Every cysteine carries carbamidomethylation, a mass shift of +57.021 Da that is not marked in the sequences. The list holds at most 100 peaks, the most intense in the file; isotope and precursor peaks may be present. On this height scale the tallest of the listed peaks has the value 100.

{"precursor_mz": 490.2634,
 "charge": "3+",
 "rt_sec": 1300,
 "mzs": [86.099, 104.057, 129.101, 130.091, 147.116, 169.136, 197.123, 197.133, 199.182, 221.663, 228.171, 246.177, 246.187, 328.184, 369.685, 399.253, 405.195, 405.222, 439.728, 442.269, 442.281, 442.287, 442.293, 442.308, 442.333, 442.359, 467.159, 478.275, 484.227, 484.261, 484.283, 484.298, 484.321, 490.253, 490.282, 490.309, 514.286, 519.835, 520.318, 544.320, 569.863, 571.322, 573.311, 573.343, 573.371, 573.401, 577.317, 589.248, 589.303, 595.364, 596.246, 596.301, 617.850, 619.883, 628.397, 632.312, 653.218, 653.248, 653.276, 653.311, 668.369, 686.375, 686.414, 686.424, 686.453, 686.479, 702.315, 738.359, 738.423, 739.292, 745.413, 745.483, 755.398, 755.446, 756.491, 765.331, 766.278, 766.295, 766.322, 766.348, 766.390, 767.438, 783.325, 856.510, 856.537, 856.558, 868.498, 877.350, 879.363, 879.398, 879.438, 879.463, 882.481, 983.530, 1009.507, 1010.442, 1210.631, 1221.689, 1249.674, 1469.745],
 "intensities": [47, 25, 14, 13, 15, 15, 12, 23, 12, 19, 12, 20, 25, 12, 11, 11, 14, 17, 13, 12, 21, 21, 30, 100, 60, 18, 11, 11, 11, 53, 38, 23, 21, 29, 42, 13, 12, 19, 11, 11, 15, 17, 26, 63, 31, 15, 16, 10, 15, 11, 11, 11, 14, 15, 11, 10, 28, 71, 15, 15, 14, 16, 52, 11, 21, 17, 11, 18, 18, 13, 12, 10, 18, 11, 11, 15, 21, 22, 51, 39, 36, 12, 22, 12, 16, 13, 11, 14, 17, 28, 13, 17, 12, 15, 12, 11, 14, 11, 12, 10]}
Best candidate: QAM[Oxidation]HEGLLMPVVK
Match confidence: 0.99
Modifications: oxidation on M3
Chemical formula: C64H109N17O18S2
Matched intensity: 32%
Bond coverage: 6 of 12
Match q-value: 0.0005
Observed mass: 1467.768 Da
Peak labels:
86.099	immonium L/I
129.101	y1-H2O
130.091	y1-NH3
147.116	y1
221.663	y4++
228.171	y2-H2O
246.177	y2
439.728	b8-H2O++
442.308	y4
467.159	b4-NH3
484.261	p-H2O+++
484.283	y9-H2O++
573.343	y5
653.248	b6-NH3
653.311	b12-NH3++
686.424	y6
765.331	b7-H2O
766.322	b7-NH3
783.325	b7
856.537	y8
879.398	b8-NH3
1010.442	b9-NH3

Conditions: Development of CHAMP, a method enriching protein N-terminal peptides by TrypN digestion followed by strong cation exchange chromatography without chemical derivatization. These runs are gradient SCX fractions of TrypN-digested HEK293T cell lysate peptides, each analysed by nanoLC-MS/MS to map where N-terminal and internal peptides elute. HEK293T lysate in PTS buffer, TrypN digestion, SDB StageTip desalting; SCX HPLC (BioIEX) KCl gradient at pH 2.6, 1-min fractions; C18 nanoLC-MS/MS on Orbitrap Fusion Lumos, HCD top10. Sample conditions: run type: fraction series; organism: Homo sapiens; strain: HEK293T; material: cells; extract: TrypN digest, SCX salt gradient fractionation; fraction: SCX fraction 30. Digestion: trypsin. The instrument in this experiment was Orbitrap Fusion Lumos.